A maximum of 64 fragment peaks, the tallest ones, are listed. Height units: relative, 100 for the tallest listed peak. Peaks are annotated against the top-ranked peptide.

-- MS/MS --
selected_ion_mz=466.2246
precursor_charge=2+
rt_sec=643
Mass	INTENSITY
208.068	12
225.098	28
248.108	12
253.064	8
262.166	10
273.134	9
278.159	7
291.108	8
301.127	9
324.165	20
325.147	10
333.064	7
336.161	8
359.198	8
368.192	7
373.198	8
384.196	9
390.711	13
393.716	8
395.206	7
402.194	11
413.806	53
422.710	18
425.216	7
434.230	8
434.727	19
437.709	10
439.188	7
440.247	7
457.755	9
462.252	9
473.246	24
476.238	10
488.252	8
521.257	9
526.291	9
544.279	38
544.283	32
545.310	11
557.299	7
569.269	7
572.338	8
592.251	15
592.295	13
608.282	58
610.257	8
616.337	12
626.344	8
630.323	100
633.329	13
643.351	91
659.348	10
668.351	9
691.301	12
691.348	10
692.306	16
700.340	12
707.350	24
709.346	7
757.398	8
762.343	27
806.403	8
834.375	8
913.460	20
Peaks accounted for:
- 225.098: b2
- 324.165: b3
- 390.711: y7-64^2
- 395.206: b4
- 422.710: y7^2
- 473.246: y4-64
- 544.283: y5-64
- 592.295: b6-18
- 608.282: y5
- 643.351: y6-64
- 707.350: y6
Potential peptides:
1. SHVANTM[Oxidation]R: high
Monoisotopic mass: 930.4341 Da
Error: +0.5 ppm
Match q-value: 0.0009
Source protein: Chromosome-partitioning protein ParB (parB, B8GW30)
Taxon: Caulobacter vibrioides
Observed mass: 930.435 Da
Residues the ladder does not order: N5-R8

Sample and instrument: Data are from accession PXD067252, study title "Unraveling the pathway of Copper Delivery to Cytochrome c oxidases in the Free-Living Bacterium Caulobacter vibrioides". Source species: Caulobacter vibrioides NA1000. Sample conditions: strain: NA1000; material: whole cells. The proteins underwent trypsin digestion. The spectra were recorded on timsTOF Pro.